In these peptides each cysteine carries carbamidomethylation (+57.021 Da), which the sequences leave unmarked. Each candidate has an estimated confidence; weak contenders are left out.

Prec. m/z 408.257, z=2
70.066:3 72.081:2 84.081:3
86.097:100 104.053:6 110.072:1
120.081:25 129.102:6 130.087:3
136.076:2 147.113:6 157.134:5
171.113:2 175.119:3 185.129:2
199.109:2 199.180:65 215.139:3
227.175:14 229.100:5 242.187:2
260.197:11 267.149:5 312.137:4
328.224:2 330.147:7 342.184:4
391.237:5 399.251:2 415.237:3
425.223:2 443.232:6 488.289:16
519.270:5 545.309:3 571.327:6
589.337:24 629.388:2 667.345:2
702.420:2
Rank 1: LITPMLK
Probability: 99%
Elemental formula: C38H70N8O9S
Share of listed intensity explained: 84%
Backbone bonds with an ion: 6 of 6
Residues the ladder does not order: none
Fragment matches:
147.113 → y1
260.197 → y2
391.237 → y3
488.289 → y4
589.337 → y5
702.420 → y6
227.175 → b2
328.224 → b3
129.102 → y1-H2O
130.087 → y1-NH3
242.187 → y2-H2O
571.327 → y5-H2O
199.180 → a2
399.251 → prec-H2O²⁺
171.113 → int(TP-CO)
199.109 → int(TP)
215.139 → int(IT)
229.100 → int(PM)
312.137 → int(TPM-H2O)
330.147 → int(TPM)
342.184 → int(PML)
443.232 → int(ITPM)
70.066 → imm(P)
84.081 → imm(K-NH3)
86.097 → imm(L/I)
104.053 → imm(M)

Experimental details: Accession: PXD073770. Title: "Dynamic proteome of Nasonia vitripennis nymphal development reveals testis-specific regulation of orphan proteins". Material from Nasonia vitripennis was analysed. Protein cleavage by trypsin. Recorded on Q Exactive HF.